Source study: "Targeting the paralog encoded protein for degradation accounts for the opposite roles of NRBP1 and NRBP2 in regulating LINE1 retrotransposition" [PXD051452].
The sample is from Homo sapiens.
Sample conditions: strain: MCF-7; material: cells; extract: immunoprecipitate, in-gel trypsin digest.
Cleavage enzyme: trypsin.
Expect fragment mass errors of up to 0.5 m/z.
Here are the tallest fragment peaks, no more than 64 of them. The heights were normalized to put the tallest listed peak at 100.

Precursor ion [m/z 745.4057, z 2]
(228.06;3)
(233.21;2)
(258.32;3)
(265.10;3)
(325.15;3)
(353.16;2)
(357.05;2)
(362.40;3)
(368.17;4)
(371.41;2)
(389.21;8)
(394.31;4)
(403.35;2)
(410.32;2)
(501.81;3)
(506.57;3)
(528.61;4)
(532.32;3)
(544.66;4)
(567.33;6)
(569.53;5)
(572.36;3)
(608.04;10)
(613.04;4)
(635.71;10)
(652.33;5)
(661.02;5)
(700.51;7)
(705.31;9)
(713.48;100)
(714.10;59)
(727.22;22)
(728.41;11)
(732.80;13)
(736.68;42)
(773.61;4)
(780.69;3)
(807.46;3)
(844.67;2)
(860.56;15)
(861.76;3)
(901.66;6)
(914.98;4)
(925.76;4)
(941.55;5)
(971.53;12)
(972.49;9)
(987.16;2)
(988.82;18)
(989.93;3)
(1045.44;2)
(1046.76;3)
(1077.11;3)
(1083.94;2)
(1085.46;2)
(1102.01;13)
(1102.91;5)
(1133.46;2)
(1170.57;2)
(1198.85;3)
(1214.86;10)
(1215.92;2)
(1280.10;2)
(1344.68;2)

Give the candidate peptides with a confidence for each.
M[+15.9949]QLLQSLQEQKK (secure)

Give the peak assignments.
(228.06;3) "none"
(233.21;2) "none"
(258.32;3) "none"
(265.10;3) "none"
(325.15;3) "none"
(353.16;2) "none"
(357.05;2) "none"
(362.40;3) "none"
(368.17;4) "none"
(371.41;2) "b3-H2O+"
(389.21;8) "b3+"
(394.31;4) "none"
(403.35;2) "y3+"
(410.32;2) "none"
(501.81;3) "none"
(506.57;3) "none"
(528.61;4) "none"
(532.32;3) "y4+"
(544.66;4) "none"
(567.33;6) "none"
(569.53;5) "none"
(572.36;3) "none"
(608.04;10) "y10++"
(613.04;4) "none"
(635.71;10) "none"
(652.33;5) "none"
(661.02;5) "none"
(700.51;7) "b6-NH3+"
(705.31;9) "none"
(713.48;100) "none"
(714.10;59) "none"
(727.22;22) "none"
(728.41;11) "none"
(732.80;13) "none"
(736.68;42) "precursor-H2O++"
(773.61;4) "y6+"
(780.69;3) "none"
(807.46;3) "none"
(844.67;2) "none"
(860.56;15) "y7+"
(861.76;3) "y7+ isotope"
(901.66;6) "none"
(914.98;4) "none"
(925.76;4) "none"
(941.55;5) "b8-NH3+"
(971.53;12) "y8-NH3+"
(972.49;9) "y8-NH3+ isotope"
(987.16;2) "none"
(988.82;18) "y8+"
(989.93;3) "y8+ isotope"
(1045.44;2) "none"
(1046.76;3) "none"
(1077.11;3) "none"
(1083.94;2) "none"
(1085.46;2) "none"
(1102.01;13) "y9+"
(1102.91;5) "y9+ isotope"
(1133.46;2) "none"
(1170.57;2) "none"
(1198.85;3) "b10-NH3+"
(1214.86;10) "y10+"
(1215.92;2) "none"
(1280.10;2) "none"
(1344.68;2) "none"

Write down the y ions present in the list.
y3, y4, y6, y7, y8, y9 and y10.

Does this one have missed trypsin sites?
Yes: after K11 (1 in all).

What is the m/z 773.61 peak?
mz=773.61; ion=y6+; description=the last 6 residues (LQEQKK), charge 1+